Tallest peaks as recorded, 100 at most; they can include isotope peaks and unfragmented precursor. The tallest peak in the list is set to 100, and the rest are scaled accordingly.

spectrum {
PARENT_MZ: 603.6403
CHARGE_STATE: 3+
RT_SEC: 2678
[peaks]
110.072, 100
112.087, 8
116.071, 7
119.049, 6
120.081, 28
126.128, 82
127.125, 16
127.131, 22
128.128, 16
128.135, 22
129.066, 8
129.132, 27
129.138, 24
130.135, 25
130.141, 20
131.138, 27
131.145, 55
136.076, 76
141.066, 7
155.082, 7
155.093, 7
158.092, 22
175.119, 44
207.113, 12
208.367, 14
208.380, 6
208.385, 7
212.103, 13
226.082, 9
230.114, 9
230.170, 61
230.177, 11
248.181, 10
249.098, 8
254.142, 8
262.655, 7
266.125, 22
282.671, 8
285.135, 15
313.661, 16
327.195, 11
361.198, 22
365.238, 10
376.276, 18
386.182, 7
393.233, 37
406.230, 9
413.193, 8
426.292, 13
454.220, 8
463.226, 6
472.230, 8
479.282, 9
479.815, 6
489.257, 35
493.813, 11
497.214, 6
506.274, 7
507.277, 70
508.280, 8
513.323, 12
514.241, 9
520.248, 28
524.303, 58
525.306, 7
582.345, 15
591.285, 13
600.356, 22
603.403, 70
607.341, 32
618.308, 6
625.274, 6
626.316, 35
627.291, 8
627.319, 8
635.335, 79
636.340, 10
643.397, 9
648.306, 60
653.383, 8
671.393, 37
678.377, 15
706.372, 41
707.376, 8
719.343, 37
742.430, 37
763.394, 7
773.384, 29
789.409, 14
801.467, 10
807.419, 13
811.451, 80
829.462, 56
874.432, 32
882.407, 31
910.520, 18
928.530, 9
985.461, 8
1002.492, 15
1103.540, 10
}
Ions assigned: 110.072 immonium H; 126.128 tag reporter; 635.335 b3; 136.076 immonium Y; 507.277 b2; 230.170 intact tag; 131.145 tag reporter; 175.119 y1; 706.372 b4; 393.233 b1; 626.316 y4; 489.257 y3; 874.432 y6; 607.341 a3; 773.384 y5; 120.081 immonium F; 129.132 tag reporter; 131.138 tag reporter; 130.135 tag reporter; 129.138 tag reporter; 127.131 tag reporter; 128.135 tag reporter; 361.198 y2; 266.125 int(HQ); 158.092 y1-NH3; 130.141 tag reporter; 127.125 tag reporter; 128.128 tag reporter; 313.661 y4²⁺; 285.135 int(FH); 1002.492 y7; 678.377 a4; 789.409 b5-H2O; 212.103 int(TQ-H2O); 807.419 b5; 1103.540 y8; 636.340 b3 iso1; 365.238 a1; 479.282 a2; 514.241 int(QTFH); 230.114 int(TQ); 985.461 y7-NH3; 508.280 b2 iso1; 112.087 immonium R-NH3; 413.193 int(FHQ); 472.230 y3-NH3; 627.319 y4 iso1; 707.376 b4 iso1; 386.182 int(TFH); 618.308 b3-NH3
Interpretation: (tmt)-YNQATQTFHQWR (prob. 0.99)
Modified residues: a TMT 6/10/11-plex tag on the N-terminus; Formula: C79[13C]4H118N23[15N]O22; Calculated monoisotopic mass: 1807.8957 Da; Bonds covered: 11 of 11; Protein: Protein enabled homolog (ENAH, Q8N8S7); Protein positions: 70-81; Protein's organism: Homo sapiens; Observed mass: 1807.899 Da

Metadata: Organism of origin: Homo sapiens. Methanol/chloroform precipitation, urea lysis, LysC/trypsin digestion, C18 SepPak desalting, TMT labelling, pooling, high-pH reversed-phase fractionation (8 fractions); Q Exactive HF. Experimental condition: run type: fraction series; material: cells; fraction: 8. Proteolytic enzyme: trypsin. Measured on Q Exactive HF (HCD).